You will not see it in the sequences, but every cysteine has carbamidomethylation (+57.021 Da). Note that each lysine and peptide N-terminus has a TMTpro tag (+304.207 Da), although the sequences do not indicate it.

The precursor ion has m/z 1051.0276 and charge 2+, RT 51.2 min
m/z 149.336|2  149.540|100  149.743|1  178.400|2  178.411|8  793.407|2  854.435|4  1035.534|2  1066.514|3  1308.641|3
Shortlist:
* MELDLEPDTSYGGTLR	tentative
Neutral mass: 2100.041 Da
Assigned peaks: 854.44 y8+ | 1066.51 y10+ | 1308.64 y12+ | 793.41 b4+ | 1035.53 b6+

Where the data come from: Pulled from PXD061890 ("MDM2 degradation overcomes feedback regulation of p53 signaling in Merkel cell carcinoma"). Origin (species): Homo sapiens. For digestion, trypsin was used. Fragmentation was carried out by HCD, with Orbitrap Fusion Lumos as the instrument.